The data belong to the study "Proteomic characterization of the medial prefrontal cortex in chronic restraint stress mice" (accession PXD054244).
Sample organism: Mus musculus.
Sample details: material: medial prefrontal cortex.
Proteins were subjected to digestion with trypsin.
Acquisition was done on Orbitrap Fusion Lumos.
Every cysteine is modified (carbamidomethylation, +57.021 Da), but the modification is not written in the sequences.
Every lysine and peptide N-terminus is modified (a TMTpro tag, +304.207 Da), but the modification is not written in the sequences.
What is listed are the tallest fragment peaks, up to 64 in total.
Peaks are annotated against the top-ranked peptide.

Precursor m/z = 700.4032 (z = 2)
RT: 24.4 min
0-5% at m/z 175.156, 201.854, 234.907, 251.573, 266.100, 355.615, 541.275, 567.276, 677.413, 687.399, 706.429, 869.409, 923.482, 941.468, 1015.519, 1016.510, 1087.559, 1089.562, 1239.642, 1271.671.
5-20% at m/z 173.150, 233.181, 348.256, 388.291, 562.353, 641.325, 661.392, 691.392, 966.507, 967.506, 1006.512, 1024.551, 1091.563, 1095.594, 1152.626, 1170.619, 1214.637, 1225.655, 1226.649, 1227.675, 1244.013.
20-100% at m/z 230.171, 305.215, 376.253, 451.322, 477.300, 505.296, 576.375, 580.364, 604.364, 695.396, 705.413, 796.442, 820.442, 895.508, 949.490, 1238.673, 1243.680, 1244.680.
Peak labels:
  305.215 tag ion
  348.256 a1
  376.253 b1
  451.322 y1
  477.300 a2
  505.296 b2
  562.353 y2-H2O
  576.375 a3
  580.364 y2
  604.364 b3
  687.399 b4-H2O
  691.392 precursor-H2O 2+
  695.396 y3
  705.413 b4
  796.442 y4
  820.442 b5
  895.508 y5
  949.490 b6
  1024.551 y6
Candidate sequences:
- AEVTDEK - 99%
Mods: only the fixed ones
Chemical formula: C48[13C]14H104N10[15N]4O21
Bond coverage: 6 of 6
From protein: Protein kinase C alpha type (Prkca, P20444)